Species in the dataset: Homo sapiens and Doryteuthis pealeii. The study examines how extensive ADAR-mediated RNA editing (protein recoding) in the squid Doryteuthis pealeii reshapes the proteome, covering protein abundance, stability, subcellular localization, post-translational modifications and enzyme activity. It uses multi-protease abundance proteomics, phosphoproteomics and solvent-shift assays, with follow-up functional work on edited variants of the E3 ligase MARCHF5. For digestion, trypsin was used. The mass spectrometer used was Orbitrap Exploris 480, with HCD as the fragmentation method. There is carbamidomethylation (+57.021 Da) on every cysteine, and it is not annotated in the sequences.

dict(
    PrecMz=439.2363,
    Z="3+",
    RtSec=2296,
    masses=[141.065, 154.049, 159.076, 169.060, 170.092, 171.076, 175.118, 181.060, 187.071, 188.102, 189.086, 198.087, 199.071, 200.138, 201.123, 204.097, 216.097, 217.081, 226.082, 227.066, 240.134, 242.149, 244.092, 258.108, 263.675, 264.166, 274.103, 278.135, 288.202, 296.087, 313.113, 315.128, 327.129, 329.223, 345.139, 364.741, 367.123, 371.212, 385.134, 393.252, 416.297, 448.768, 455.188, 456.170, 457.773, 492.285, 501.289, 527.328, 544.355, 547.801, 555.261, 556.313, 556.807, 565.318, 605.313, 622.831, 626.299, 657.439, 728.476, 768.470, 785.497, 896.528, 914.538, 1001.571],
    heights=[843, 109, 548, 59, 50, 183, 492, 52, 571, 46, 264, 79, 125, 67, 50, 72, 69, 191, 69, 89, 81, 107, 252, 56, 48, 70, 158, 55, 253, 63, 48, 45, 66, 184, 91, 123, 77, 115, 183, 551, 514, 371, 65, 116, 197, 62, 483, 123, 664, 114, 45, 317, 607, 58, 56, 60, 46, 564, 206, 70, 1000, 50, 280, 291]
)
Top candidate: ADQSEGALQKLR (confidence 99%)
Modifications: none
Formula: C54H94N18O20
Precursor error: -1.6 ppm
Peak annotations: 159.076 a2, 169.060 b2-18, 175.118 y1, 187.071 b2, 188.102 internal-QS-28, 189.086 internal-SE-28, 198.087 internal-QS-18, 199.071 internal-SE-18, 200.138 y3-17^2, 216.097 internal-QS, 217.081 internal-SE, 242.149 internal-LQ, 244.092 internal-DQ, 258.108 internal-EGA, 264.166 y4-17^2, 274.103 internal-SEG, 288.202 y2, 315.128 b3, 327.129 internal-QSE-18, 329.223 y5^2, 345.139 internal-QSE, 364.741 y6^2, 385.134 b4-17, 393.252 y7^2, 416.297 y3, 448.768 y8-18^2, 457.773 y8^2, 492.285 y9-18^2, 501.289 y9^2, 527.328 y4-17, 544.355 y4, 556.313 y10-18^2, 556.807 y10-17^2, 565.318 y10^2, 622.831 y11^2, 657.439 y5, 728.476 y6, 768.470 y7-17, 785.497 y7, 896.528 y8-18, 914.538 y8, 1001.571 y9